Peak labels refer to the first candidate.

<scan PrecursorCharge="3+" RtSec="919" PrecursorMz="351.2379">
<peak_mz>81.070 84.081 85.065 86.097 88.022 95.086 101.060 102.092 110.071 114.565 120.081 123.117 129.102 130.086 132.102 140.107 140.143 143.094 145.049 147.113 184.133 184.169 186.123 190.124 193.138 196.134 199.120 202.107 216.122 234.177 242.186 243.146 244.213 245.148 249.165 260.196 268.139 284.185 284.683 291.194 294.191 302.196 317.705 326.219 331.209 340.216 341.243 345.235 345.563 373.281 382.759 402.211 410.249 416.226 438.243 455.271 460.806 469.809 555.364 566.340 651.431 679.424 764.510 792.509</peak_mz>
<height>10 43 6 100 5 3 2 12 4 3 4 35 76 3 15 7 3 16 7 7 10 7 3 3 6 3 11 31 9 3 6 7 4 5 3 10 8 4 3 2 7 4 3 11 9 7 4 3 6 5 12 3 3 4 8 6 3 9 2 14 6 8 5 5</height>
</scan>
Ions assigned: y(1) +L = 132.102; y(2) +K = 260.196; y(3) +L = 373.281; b(2) +(pyro)-QR = 268.139; b(4) +LG = 438.243; b(5) +K = 566.340; b(6) +I = 679.424; b(6)^2 = 340.216; b(7) +L = 792.509; b(8)^2 +K = 460.806; y(2)-H2O = 242.186; b(6)-H2O^2 = 331.209; a(4) = 410.249; a(6) = 651.431; a(7) = 764.510; precursor-H2O^3 = 345.235; precursor-NH3^3 = 345.563; immonium K-NH3 = 84.081; immonium L/I = 86.097
Leading candidate: (pyro)-QRLGKILKL (low); else (pyro)-QRLGKILKI (low)
I/L variants: identical fragment masses.

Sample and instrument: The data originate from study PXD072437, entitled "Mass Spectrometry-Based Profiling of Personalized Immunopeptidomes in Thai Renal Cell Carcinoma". The material is from Homo sapiens. Conditions of this sample: material: kidney tumour tissue; clinical group: renal cell carcinoma; extract: HLA class I immunopeptides (W6/32 immunoprecipitation); fraction: 7. The peptides were analyzed without enzymatic digestion. MS used: Q Exactive HF.